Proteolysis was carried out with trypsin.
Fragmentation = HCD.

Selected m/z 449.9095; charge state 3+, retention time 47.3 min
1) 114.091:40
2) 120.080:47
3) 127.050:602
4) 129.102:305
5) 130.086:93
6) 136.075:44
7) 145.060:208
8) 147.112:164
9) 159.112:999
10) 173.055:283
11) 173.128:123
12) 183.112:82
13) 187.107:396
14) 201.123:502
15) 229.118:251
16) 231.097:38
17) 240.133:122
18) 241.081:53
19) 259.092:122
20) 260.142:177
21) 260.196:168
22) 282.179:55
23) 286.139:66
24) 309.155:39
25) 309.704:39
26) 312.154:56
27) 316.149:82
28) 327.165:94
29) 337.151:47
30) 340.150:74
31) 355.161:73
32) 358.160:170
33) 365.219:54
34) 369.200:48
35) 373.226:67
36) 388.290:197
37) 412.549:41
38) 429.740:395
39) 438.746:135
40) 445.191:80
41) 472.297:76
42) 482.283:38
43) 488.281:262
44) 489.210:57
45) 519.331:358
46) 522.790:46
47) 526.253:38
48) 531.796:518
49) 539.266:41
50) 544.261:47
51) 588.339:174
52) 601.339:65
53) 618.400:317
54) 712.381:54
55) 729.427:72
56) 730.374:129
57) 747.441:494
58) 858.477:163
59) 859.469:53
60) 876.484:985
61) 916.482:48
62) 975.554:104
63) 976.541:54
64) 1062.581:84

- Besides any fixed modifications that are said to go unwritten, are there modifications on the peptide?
  No, there is none to report.

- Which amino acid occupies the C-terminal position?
  Lysine, K.

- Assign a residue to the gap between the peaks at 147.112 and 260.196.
  The spacing comes out at 113.084. That corresponds to leucine or isoleucine (L/I), residue mass 113.084.

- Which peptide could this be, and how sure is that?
  GDLSVEEVMKIK - very high, 99%

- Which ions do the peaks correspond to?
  [(129.102, "y1-H2O+"), (130.086, "y1-NH3+"), (145.060, "a2+"), (147.112, "y1+"), (159.112, "SV-CO internal"), (173.055, "b2+"), (173.128, "LS-CO internal"), (183.112, "LS-H2O internal"), (187.107, "SV internal"), (201.123, "LS internal"), (229.118, "DL internal"), (231.097, "EE-CO internal"), (241.081, "EE-H2O internal"), (259.092, "EE internal"), (260.142, "MK internal"), (260.196, "y2+"), (286.139, "b3+"), (309.704, "y5++"), (316.149, "DLS internal"), (340.150, "VEE-H2O internal"), (355.161, "b4-H2O+"), (358.160, "VEE internal"), (365.219, "y6-H2O++"), (373.226, "MKI internal"), (388.290, "y3+"), (429.740, "y7-H2O++"), (438.746, "y7++"), (445.191, "SVEE internal"), (472.297, "VMKI internal"), (488.281, "y8++"), (519.331, "y4+"), (522.790, "y9-H2O++"), (531.796, "y9++"), (588.339, "y10++"), (618.400, "y5+"), (729.427, "y6-H2O+"), (747.441, "y6+"), (858.477, "y7-H2O+"), (876.484, "y7+"), (975.554, "y8+"), (1062.581, "y9+")]

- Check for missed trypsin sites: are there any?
  n = 1; after K10.

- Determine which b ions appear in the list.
  b2 and b3.

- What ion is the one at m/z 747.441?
  The identity of the m/z 747.441 peak is y6+: the last 6 residues (EVMKIK), charge 1+.

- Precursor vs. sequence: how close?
  The computed m/z is 449.9111; the error is therefore -3.6 ppm.